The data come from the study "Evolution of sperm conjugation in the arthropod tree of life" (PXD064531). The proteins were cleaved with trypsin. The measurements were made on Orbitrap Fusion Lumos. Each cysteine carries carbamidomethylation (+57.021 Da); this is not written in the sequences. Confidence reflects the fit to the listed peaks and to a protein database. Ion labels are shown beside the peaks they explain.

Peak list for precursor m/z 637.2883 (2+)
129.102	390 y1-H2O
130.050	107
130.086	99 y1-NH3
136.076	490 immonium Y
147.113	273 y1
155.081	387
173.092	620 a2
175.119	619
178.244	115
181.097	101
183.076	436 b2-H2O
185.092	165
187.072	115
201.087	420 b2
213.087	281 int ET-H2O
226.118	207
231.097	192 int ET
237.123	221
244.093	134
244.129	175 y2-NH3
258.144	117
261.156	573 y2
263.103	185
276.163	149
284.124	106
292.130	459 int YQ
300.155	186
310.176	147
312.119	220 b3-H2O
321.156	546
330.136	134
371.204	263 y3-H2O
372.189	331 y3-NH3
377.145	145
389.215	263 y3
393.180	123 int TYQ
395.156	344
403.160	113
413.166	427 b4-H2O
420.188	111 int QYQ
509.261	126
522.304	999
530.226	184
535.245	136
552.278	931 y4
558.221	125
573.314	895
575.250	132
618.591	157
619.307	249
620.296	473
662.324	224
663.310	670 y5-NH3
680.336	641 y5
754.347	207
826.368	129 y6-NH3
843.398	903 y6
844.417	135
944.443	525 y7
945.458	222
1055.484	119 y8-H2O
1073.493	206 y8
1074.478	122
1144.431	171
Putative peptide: EAETYQYQNK (confident)
Chemical formula: C55H80N14O21
Matched intensity: 54%
Bonds covered: 8 of 9
Protein match: Uncharacterized protein (g.27094, A0A1B6F5Q6)
Order taken from the database: E1-A2